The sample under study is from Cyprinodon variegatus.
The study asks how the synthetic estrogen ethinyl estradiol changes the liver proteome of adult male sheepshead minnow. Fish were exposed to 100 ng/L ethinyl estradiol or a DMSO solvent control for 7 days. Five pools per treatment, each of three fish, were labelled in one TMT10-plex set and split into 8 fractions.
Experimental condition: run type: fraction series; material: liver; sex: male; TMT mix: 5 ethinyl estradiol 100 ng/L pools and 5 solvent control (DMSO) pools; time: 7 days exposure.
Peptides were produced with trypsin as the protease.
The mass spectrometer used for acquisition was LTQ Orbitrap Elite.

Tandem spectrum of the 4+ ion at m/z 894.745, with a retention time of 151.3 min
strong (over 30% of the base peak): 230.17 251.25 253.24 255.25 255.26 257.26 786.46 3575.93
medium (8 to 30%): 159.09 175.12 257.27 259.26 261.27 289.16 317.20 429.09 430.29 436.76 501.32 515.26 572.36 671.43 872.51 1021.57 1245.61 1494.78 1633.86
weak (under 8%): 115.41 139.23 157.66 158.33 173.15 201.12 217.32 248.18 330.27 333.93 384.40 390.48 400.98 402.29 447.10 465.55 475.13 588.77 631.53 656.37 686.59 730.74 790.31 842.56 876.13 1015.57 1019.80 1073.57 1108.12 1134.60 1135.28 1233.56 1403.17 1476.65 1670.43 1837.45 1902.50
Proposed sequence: [TMT6plex]-SIAAVDWTSQK[TMT6plex]VTSLVSVEEDK[TMT6plex]PENR
Certainty: 0.90
Other contenders: n/a
Calculated monoisotopic mass: 3574.9451 Da | Share of listed intensity explained: 39% | Backbone bonds with an ion: 12 of 25 | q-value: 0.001 | Precursor neutral mass: 3574.951 Da
Ion assignments: 175.12 y1; 289.16 y2; 515.26 y4; 872.51 y5; 436.76 y5 2+; 1245.61 y8; 317.20 b1; 430.29 b2; 501.32 b3; 572.36 b4; 671.43 b5; 786.46 b6; 1073.57 b8; 1134.60 b25 3+; 1108.12 b17-NH3 2+; 402.29 a2; 3575.93 p; 159.09 immonium W; 230.17 tag ion